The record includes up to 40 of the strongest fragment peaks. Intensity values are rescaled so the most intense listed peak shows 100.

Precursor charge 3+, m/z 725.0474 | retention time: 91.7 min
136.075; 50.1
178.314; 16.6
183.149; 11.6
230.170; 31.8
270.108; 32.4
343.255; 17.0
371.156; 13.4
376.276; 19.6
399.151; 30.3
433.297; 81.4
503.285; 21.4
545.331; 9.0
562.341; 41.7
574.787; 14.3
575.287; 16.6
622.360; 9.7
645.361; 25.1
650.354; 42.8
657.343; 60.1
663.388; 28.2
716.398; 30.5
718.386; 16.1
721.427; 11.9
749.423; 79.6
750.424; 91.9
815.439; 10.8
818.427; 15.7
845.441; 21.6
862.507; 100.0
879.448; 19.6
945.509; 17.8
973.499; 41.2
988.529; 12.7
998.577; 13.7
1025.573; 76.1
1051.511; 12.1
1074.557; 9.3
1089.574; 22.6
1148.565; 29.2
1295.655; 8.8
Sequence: [TMT6plex]-IC[Carbamidomethyl]FVLYPGDESTEGK[TMT6plex]
Chance of being right: 99%
Mods: a TMT 6/10/11-plex tag on the N-terminus, carbamidomethylation on C2 and a TMT 6/10/11-plex tag on K15
Elemental formula: C92[13C]8H155N19[15N]2O30S
Theoretical neutral mass: 2172.1179 Da
Precursor mass error: +1.2 ppm
Intensity explained: 69%
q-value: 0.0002
Measured neutral mass: 2172.120 Da
Identified fragments:
imm Y	136.08
whole tag	230.17
PGD internal	270.11
b1	343.26
y1	376.28
PGDE internal	399.15
y2	433.30
b2	503.29
y3	562.34
y9^2	574.79
y9^2 isotope	575.29
a3	622.36
b3	650.35
y4	663.39
a4	721.43
b4	749.42
y5	750.42
b5	862.51
b6	1025.57
y8	1051.51
y9	1148.57
Apparently also in the isolation window: [TMT6plex]-IC[Carbamidomethyl]AAAEQIPLSSLVM[Oxidation]GNR [z=3] - b4 645.36, b5 716.40, b6 845.44, b7 973.50, y10 1089.57

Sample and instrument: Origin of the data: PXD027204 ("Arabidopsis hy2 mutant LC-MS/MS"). Species: Arabidopsis thaliana. Conditions of this sample: strain: Col-4; material: seedlings; genotype: wild type; medium: half-strength Murashige and Skoog, 1% sucrose, agar; fraction: 5. Protease used: trypsin. Instrument = Orbitrap Fusion Lumos; fragmentation = HCD.